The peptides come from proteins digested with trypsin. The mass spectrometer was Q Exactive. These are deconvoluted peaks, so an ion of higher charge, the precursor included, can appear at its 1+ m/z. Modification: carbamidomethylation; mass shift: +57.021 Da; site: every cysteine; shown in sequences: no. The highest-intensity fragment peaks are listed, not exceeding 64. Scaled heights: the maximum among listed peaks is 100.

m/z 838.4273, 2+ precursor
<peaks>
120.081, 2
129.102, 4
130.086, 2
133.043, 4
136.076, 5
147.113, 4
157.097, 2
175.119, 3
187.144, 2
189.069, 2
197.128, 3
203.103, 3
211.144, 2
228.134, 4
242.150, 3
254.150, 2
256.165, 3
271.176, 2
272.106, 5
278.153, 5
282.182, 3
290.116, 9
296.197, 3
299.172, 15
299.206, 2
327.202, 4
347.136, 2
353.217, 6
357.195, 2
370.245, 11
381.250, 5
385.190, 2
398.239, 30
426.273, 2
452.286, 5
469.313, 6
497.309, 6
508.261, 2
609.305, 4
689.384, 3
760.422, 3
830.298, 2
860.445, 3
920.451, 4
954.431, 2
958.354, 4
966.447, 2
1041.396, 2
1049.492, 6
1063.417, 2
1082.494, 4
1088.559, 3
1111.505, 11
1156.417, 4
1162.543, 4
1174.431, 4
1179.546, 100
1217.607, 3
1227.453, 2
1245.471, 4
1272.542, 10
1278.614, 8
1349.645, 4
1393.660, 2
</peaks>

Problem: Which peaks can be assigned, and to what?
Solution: {"F immonium": 120.081, "a2+": 129.102, "C(cam) immonium": 133.043, "b2+": 157.097, "y1+": 175.119, "internal VP": 197.128, "internal GVA": 228.134, "internal VAA": 242.150, "internal VPG": 254.150, "b3+": 256.165, "internal GVAA": 299.172, "a4+": 299.206, "b4+": 327.202, "a5+": 370.245, "b5+": 398.239, "a6+": 469.313, "b6+": 497.309, "y7+": 954.431, "y9+": 1082.494, "y10+": 1179.546, "y11+": 1278.614, "y12+": 1349.645}

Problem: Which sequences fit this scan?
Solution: VGVAAVPGAFTEEICR [99%]

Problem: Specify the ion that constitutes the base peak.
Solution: The peak at m/z 1179.546 is the ion y10+, which here means the last 10 residues (PGAFTEEICR), charge 1+.

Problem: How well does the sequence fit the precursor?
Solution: The calculated m/z is 838.4272, so the error is +0.1 ppm.

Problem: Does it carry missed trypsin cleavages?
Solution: None were missed.